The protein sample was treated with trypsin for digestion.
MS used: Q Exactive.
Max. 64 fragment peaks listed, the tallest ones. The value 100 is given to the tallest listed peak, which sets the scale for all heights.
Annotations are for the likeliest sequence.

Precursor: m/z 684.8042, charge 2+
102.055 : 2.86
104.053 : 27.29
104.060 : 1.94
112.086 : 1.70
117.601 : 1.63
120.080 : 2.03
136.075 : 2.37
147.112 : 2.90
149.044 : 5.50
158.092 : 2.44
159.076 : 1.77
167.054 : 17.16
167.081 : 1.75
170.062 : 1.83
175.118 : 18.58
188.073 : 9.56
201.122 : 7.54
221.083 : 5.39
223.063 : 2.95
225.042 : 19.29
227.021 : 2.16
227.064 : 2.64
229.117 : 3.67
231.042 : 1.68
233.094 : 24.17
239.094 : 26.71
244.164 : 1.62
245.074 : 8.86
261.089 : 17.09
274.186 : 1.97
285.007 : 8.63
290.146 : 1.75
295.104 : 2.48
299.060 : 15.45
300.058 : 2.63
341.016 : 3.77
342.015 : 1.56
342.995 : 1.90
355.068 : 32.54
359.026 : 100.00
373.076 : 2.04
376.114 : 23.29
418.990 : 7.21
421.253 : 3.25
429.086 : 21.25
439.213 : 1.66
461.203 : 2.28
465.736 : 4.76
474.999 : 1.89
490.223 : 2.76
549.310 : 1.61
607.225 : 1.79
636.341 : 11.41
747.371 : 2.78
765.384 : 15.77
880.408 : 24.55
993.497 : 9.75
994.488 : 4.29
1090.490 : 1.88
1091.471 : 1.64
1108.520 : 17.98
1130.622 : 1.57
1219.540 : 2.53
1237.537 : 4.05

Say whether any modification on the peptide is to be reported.
No modification to report.

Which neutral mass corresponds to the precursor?
Evaluating 2 × (m/z − 1.00728) gives 1367.594 Da.

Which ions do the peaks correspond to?
175.12 y1, 274.19 y2, 421.25 y3, 549.31 y4, 636.34 y5, 765.38 y6, 880.41 y7, 993.50 y8, 1108.52 y9, 261.09 b2, 376.11 b3, 158.09 y1-NH3, 747.37 y6-H2O, 233.09 a2, 102.06 E immonium, 104.05 M immonium, 112.09 R-NH3 immonium, 120.08 F immonium

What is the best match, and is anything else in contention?
MEDIDESQFVR - 0.99

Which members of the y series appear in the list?
y1, y2, y3, y4, y5, y6, y7, y8 and y9.